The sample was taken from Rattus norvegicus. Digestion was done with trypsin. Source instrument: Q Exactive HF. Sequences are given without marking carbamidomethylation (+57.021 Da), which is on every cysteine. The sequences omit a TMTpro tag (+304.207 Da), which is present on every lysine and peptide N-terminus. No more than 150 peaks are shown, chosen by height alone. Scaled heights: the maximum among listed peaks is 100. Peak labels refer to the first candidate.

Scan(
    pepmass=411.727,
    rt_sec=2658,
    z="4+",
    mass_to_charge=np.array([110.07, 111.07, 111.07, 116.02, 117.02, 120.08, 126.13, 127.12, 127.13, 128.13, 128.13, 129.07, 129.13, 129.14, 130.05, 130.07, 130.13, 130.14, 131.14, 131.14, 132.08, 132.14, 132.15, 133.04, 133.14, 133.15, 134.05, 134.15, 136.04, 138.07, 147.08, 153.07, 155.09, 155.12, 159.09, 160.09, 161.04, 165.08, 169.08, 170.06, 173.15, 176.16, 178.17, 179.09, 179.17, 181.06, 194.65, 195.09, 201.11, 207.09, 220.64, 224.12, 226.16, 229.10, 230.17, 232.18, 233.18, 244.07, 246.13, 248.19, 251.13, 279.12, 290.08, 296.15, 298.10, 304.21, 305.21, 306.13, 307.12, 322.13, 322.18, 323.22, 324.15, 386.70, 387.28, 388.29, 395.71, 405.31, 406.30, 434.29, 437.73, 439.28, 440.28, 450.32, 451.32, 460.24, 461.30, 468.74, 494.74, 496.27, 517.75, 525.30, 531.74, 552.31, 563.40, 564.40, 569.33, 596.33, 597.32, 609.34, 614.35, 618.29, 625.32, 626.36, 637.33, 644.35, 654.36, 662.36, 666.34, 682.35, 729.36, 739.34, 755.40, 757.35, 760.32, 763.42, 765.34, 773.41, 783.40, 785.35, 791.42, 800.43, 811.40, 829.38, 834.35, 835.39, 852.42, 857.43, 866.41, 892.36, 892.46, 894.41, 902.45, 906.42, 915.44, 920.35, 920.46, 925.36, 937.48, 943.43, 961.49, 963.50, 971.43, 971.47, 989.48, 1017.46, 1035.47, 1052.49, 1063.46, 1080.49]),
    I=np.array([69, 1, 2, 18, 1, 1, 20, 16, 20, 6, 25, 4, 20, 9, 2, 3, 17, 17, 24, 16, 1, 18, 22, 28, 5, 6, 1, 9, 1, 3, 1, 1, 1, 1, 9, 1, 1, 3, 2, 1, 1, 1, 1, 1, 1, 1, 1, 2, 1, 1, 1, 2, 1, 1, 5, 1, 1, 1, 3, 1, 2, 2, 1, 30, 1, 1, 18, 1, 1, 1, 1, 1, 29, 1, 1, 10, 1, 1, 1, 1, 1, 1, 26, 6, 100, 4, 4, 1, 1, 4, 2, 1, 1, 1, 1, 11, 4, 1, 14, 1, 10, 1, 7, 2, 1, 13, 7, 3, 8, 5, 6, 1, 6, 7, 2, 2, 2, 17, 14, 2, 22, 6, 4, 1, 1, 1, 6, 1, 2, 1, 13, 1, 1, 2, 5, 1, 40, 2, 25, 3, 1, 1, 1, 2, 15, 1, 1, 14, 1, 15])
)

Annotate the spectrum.
mz,ion
451.32,y1
226.16,y1++
564.40,y2
791.42,b3
920.46,b4
1080.49,b5
434.29,y1-NH3
773.41,b3-H2O
902.45,b4-H2O
531.74,b5-H2O++
763.42,a3
892.46,a4
1052.49,a5
290.08,EC internal
110.07,imm(H)
133.04,imm(C(cam))
159.09,imm(W)
305.21,intact tag
126.13,reporter ion
127.12,reporter ion
127.13,reporter ion
128.13,reporter ion
128.13,reporter ion
129.13,reporter ion
129.14,reporter ion
130.13,reporter ion
130.14,reporter ion
131.14,reporter ion
131.14,reporter ion
132.14,reporter ion
132.15,reporter ion
133.14,reporter ion
133.15,reporter ion
134.15,reporter ion
111.07,imm(H) iso1
134.05,imm(C(cam)) iso1
160.09,imm(W) iso1

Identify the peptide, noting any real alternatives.
HWYECLK
Estimated probability: 85%
Alternative assignments: something else - 15%

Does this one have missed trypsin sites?
Missed sites: 0.

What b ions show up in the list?
b3, b4 and b5.